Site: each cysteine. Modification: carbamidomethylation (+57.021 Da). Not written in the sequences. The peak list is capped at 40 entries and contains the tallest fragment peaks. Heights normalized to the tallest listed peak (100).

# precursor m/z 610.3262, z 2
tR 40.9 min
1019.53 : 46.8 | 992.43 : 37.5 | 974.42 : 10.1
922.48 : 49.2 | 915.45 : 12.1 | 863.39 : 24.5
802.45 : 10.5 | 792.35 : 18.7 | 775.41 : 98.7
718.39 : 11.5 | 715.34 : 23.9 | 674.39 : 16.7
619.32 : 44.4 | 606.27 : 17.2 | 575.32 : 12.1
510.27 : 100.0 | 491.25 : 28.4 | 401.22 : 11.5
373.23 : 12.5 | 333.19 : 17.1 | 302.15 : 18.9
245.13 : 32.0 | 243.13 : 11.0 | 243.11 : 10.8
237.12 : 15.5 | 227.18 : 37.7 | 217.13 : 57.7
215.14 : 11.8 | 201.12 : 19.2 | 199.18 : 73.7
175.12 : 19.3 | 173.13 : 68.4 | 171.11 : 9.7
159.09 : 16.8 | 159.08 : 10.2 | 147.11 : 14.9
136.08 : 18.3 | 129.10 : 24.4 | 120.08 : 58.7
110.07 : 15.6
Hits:
1. SLPFGVQSTQR [0.99]
Formula: C53H86N16O17
Precursor error: +1.8 ppm
Explained intensity: 58%
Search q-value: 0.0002
From protein: Dipeptidyl peptidase 2 (Dpp7, Q9ET22)
Taxon: Mus musculus
Precursor neutral mass: 1218.638 Da
Order not fixed by the main ion series: S1-L2, S8-Q10
Assigned peaks:
| m/z | ion |
|---|---|
| 120.08 | imm(F) |
| 173.13 | a2 |
| 175.12 | y1 |
| 201.12 | b2 |
| 217.13 | int(PF-CO) |
| 245.13 | int(PF) |
| 302.15 | int(PFG) |
| 401.22 | int(PFGV) |
| 491.25 | y4 |
| 510.27 | y9 2+ |
| 619.32 | y5 |
| 718.39 | y6 |
| 775.41 | y7 |
| 922.48 | y8 |
| 1019.53 | y9 |
Another precursor seems to contribute: ILEAWDTNEK, 2+, precursor 609.80. Ions: y1 147.11, b2 227.18, y5 606.27, y6 792.35, y7 863.39, y8 992.43

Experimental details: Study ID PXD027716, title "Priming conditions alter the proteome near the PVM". The sample comes from Mus musculus. enzyme=trypsin. Run on Q Exactive HF, fragmented with HCD.